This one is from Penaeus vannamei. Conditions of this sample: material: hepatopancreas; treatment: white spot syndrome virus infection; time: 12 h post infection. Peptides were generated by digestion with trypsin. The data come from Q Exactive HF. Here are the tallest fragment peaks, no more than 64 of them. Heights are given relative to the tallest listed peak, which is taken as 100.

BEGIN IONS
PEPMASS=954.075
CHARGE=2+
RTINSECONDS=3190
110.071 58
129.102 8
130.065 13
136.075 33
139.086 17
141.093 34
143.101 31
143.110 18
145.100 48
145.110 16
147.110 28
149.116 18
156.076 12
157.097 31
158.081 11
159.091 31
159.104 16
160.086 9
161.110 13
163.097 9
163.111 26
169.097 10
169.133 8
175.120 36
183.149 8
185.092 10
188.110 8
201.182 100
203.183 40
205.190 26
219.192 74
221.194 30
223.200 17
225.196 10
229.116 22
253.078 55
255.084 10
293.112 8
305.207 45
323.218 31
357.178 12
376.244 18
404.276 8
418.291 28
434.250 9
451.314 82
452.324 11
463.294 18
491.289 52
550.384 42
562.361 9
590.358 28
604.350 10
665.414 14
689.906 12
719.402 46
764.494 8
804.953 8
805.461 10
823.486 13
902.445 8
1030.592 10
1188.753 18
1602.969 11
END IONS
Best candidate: (itraq8)-WVEPTILVDVK(itraq8)
Estimated probability: 0.99
Modifications: an iTRAQ 8-plex tag on the N-terminus and an iTRAQ 8-plex tag on K11
Elemental formula: C76[13C]14H147N19[15N]2O23
Share of listed intensity explained: 24%
Observed mass: 1906.135 Da
Order taken from the database: P4-I6
Ion assignments: 159.091 -> W immonium, 451.314 -> y1, 463.294 -> a1, 491.289 -> b1, 550.384 -> y2, 562.361 -> a2, 590.358 -> b2, 665.414 -> y3, 719.402 -> b3, 764.494 -> y4, 1030.592 -> b6, 1188.753 -> y8